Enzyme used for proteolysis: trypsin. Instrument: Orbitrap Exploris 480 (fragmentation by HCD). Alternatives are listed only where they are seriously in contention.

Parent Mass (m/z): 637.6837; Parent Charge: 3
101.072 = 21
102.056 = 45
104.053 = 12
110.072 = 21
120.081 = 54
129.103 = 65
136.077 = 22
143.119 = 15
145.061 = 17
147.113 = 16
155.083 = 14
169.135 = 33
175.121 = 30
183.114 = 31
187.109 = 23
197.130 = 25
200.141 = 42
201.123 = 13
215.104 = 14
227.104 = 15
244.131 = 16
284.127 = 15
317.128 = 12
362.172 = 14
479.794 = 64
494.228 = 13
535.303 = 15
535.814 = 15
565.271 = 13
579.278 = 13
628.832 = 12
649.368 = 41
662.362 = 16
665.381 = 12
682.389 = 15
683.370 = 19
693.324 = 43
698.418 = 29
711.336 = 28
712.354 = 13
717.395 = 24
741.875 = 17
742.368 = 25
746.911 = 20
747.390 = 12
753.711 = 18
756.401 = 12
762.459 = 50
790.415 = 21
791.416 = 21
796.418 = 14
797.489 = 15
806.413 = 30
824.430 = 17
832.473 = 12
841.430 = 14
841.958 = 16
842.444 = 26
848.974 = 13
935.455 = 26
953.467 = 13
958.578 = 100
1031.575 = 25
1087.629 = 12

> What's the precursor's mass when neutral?
Multiplying (m/z − 1.00728) by 3 gives a neutral mass of 1910.029 Da.

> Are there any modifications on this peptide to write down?
No, none.

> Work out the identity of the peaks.
y1 +K at 147.113; y5 at 649.368; y6 +L at 762.459; y8 +PV at 958.578; y8^2 at 479.794; y9 +E at 1087.629; y11^2 +EL at 665.381; b7 at 711.336; b8 +L at 824.430; b9 +E at 953.467; y1-H2O at 129.103; y9-H2O^2 at 535.303; b5-NH3 at 494.228; b6-NH3 at 565.271; b7-H2O at 693.324; b8-H2O at 806.413; b9-H2O at 935.455; a1 at 101.072; a2 at 200.141; int. GPE at 284.127; imm(E) at 102.056

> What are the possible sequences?
QVGPEAELEPVLSWKTK - 0.99

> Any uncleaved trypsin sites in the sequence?
Yes; the enzyme missed 1, after K15.

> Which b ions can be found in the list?
b7, b8 and b9.